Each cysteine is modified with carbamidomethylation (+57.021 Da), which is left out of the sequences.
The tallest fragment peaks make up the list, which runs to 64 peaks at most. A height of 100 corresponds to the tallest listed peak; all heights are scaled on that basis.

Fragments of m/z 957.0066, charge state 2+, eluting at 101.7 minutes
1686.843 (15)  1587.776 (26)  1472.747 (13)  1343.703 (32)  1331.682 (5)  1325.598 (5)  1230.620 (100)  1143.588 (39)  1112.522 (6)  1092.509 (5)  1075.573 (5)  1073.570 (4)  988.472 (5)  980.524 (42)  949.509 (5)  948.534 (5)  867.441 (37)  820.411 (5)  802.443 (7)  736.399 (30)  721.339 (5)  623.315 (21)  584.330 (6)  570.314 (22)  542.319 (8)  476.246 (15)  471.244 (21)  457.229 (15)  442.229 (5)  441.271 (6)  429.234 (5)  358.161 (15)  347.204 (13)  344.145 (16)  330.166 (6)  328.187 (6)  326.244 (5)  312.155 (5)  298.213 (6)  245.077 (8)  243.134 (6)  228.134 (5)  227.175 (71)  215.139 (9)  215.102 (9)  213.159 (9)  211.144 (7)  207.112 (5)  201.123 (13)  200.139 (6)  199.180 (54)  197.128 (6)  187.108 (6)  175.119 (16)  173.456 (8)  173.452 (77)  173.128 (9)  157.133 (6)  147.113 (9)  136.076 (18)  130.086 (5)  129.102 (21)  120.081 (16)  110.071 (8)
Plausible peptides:
1) LLVDEISYLMLFEATR, high, 99%
Elemental formula: C88H141N19O26S; Precursor error: -1.5 ppm; Explained intensity: 73%; Backbone bonds with an ion: 13 of 15; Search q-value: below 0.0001; Protein: Uracil phosphoribosyltransferase (pyrR, A0AA86ARE6); Position in protein: 31-46; Protein's organism: Sulfurospirillum multivorans; Residues whose order the peaks leave open: A14-T15
Annotated peaks: F immonium at 120.081; Y immonium at 136.076; int IS-CO at 173.128; y1 at 175.119; int VD-CO at 187.108; a2 at 199.180; int IS at 201.123; int LV at 213.159; int VD at 215.102; int EI-CO at 215.139; b2 at 227.175; int EI at 243.134; int DE at 245.077; int EIS-H2O at 312.155; b3 at 326.244; int LVD at 328.187; int EIS at 330.166; int VDE at 344.145; y3 at 347.204; int DEI at 358.161; b4 at 441.271; int LVDE at 457.229; y4 at 476.246; a5 at 542.319; b5 at 570.314; y5 at 623.315; y6 at 736.399; y7 at 867.441; y8 at 980.524; y9 at 1143.588; y10 at 1230.620; y11 at 1343.703; y12 at 1472.747; y13 at 1587.776; y14 at 1686.843

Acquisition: Organisms in this study: Sulfurospirillum multivorans and Sulfurospirillum cavolei NBRC 109482. Conditions of this sample: material: cells; extract: crude extract, short SDS gel cleanup. The proteins had been digested by trypsin. Measured on Orbitrap Fusion (HCD).